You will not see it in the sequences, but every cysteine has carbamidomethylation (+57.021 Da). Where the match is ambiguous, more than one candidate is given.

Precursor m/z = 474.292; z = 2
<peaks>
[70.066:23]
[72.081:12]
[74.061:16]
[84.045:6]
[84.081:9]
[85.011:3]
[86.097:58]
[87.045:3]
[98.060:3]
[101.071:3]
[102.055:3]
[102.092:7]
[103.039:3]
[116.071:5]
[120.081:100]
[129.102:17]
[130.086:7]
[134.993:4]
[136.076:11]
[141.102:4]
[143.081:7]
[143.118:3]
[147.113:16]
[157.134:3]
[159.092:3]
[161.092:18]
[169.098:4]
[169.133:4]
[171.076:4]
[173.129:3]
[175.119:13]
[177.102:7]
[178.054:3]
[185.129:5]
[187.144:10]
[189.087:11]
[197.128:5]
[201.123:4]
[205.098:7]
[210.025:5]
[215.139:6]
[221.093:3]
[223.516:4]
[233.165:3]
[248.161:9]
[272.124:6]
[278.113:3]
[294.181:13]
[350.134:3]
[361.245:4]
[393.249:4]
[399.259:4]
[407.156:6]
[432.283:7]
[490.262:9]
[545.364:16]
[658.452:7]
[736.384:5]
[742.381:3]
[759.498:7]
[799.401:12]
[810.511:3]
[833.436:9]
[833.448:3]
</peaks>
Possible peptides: {"TSTILALTK": "99%"}
Formula: C42H78N10O14
Share of listed intensity explained: 37%
Bond coverage: 7 of 8
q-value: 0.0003
Source protein: Replication factor C subunit 2 (RFC2, P40348)
Location: 72-80
Residues the ladder does not order: T1-S2
Peak annotations: a1 at 74.06; immonium K-NH3 at 84.08; immonium L/I at 86.10; y1-H2O at 129.10; y1-NH3 at 130.09; y1 at 147.11; a2 at 161.09; b2-H2O at 171.08; b2 at 189.09; y2 at 248.16; b3-H2O at 272.12; y3 at 361.25; internal TILA at 399.26; y4 at 432.28; y5 at 545.36; y6 at 658.45; y7 at 759.50

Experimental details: Species in the dataset: Chlamydomonas reinhardtii and Saccharomyces cerevisiae. The sample was digested using trypsin. Instrument | Q Exactive HF. Where isotope peaks gave a fragment's charge, it was converted to its singly charged m/z.